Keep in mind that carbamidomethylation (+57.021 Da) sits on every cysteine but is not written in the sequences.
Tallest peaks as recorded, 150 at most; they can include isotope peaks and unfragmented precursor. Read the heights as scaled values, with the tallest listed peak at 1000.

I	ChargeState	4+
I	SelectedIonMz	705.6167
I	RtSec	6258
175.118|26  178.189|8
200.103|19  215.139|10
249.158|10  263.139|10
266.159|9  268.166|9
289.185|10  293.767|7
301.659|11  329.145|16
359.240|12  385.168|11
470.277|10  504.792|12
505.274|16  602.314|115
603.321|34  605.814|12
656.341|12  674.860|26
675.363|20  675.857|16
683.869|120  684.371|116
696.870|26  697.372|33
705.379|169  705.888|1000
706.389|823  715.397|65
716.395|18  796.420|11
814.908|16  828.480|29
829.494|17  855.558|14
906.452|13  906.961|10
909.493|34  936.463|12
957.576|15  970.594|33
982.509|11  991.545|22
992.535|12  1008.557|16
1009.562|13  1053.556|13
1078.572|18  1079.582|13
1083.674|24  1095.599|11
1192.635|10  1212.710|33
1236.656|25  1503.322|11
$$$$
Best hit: KHVASCLLVSDTSTELSYILPSEAAK
Confidence in the match: 0.99
Molecular formula: C123H203N31O42S
Theoretical neutral mass: 2818.4423 Da
Mass error: -1.6 ppm
Share of listed intensity explained: 16%
Protein's organism: Homo sapiens
Measured neutral mass: 2818.438 Da
Order not shown by the fragments: K1-H2, V3-L7, S13-E15, P21-E23, A24-K26
Matched peaks: b2 (266.159) | y3 (289.185) | y6++ (301.659) | b9++ (504.792) | y6 (602.314) | y6 13C (603.321) | b11++ (605.814) | b12++ (656.341) | y7 (715.397) | y7 13C (716.395) | b7 (796.420) | b15++ (814.908) | y8 (828.480) | y17++ (906.452) | y17++ 13C (906.961) | b8 (909.493) | y9 (991.545) | b9 (1008.557) | b9 13C (1009.562) | y10 (1078.572) | y10 13C (1079.582) | b10 (1095.599) | b11-H2O (1192.635)

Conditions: The material is from Homo sapiens. Conditions of this sample: material: retinal pigment epithelium, organelle-enriched fraction; clinical group: early AMD (Minnesota Grading System stage 2). Digestion: trypsin. Instrument: Orbitrap Fusion Lumos.